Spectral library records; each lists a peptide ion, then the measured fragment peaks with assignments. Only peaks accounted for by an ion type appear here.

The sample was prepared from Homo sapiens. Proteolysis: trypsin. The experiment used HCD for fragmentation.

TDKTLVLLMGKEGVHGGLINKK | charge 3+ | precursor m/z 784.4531
(102.055, 0.080) E immonium,(104.053, 0.136) M immonium,(110.071, 0.200) H immonium,(129.102, 1.000) y_1-H2O+
(130.087, 0.064) y_1-NH3+,(147.113, 0.119) y_1+,(215.139, 0.086) int TL,(217.082, 0.112) b_2+
(244.128, 0.082) int DK,(326.243, 0.084) int LVL,(327.165, 0.086) b_3-H2O+,(345.175, 0.143) b_3+
(389.249, 0.045) y_3+,(433.764, 0.163) y_8++,(446.224, 0.180) b_4+,(511.811, 0.075) y_10++
(541.294, 0.105) b_5-H2O+,(559.304, 0.121) b_5+,(640.363, 0.099) b_6-H2O+,(658.377, 0.125) b_6+
(668.888, 0.153) y_13++,(712.425, 0.188) y_20+++,(729.458, 0.173) y_7+,(734.409, 0.227) y_14++
(771.460, 0.077) b_7+,(778.444, 0.099) precursor-H2O+++,(790.951, 0.222) y_15++,(847.492, 0.312) y_16++
(866.517, 0.151) y_8+,(897.026, 0.233) y_17++,(953.562, 0.235) y_18++,(995.082, 0.081) y_19-H2O++
(1004.092, 0.219) y_19++,(1004.595, 0.336) y_19++ 13C
Certainty: firm, 99%